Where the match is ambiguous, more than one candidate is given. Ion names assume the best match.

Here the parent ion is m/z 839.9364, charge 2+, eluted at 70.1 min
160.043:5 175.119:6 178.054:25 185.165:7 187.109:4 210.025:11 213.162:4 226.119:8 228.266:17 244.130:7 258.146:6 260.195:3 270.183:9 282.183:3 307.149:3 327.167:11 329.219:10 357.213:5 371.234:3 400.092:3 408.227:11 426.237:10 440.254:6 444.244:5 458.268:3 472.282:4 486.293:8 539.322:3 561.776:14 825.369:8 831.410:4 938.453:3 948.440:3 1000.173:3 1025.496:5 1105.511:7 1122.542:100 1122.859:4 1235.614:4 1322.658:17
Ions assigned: 825.369 is y7 | 938.453 is y8 | 1025.496 is y9 | 1122.542 is y10 | 561.776 is y10^2 | 1235.614 is y11 | 1322.658 is y12 | 187.109 is b2 | 244.130 is b3 | 357.213 is b4 | 444.244 is b5 | 1105.511 is y10-17 | 226.119 is b3-18 | 426.237 is b5-18 | 539.322 is b6-18 | 329.219 is a4 | 831.410 is precursor-17^2 | 258.146 is internal SGI | 371.234 is internal GISI
Peptide call: VSGISIPSIC(+57.02)TTC(+57.02)KVG
Probability correct: 0.90
Alternatives: none close
Modifications: carbamidomethylation on C10 and carbamidomethylation on C13; Elemental formula: C70H123N19O24S2; Intensity explained: 60%; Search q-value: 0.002; Neutral mass: 1677.858 Da; Specificity: one end was not made by the enzyme

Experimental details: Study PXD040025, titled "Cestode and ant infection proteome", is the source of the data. The sample is from Temnothorax nylanderi. The proteins had been digested by trypsin. Acquisition: HCD on Q Exactive HF.